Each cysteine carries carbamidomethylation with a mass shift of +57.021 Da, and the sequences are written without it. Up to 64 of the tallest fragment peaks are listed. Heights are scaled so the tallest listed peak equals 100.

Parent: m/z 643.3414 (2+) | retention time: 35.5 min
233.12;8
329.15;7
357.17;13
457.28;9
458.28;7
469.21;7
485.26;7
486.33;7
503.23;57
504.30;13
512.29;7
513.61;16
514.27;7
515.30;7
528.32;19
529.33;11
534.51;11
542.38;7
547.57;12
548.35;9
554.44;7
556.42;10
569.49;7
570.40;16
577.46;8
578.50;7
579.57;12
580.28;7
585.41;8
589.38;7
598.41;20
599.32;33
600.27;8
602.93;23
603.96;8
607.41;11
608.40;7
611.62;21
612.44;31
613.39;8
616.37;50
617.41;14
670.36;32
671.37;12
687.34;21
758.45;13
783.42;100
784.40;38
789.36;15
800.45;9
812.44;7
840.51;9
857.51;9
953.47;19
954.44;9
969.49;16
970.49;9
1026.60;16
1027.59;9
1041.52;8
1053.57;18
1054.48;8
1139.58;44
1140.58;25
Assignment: KAADAAAAIGEGLQ, probability 99%
Modifications: none
Theoretical neutral mass: 1284.6674 Da
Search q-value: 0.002
Precursor neutral mass: 1284.668 Da
Peptide ends: one end was not made by the enzyme
Order not fixed by the main ion series: K1-A5
Annotated peaks: b5 (457.28); y5-NH3 (486.33); y5 (503.23); y5 13C (504.30); b6 (528.32); y6-H2O (598.41); b7 (599.32); b7 13C (600.27); y6 (616.37); y6 13C (617.41); b8 (670.36); b8 13C (671.37); y7 (687.34); y8 (758.45); b9 (783.42); b9 13C (784.40); b10 (840.51); b11 (969.49); b11 13C (970.49); b12 (1026.60); b12 13C (1027.59); b13 (1139.58)

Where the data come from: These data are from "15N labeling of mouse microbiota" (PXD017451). Experimental condition: organism: Mus musculus gut microbiota; material: stool; treatment: 15N-labelled diet; mixture: labelled sample plus unlabelled day 0 reference. Proteolysis was carried out with trypsin. Fragmentation by CID; spectra measured on LTQ Orbitrap Elite. Expect fragment mass errors of up to 0.5 m/z.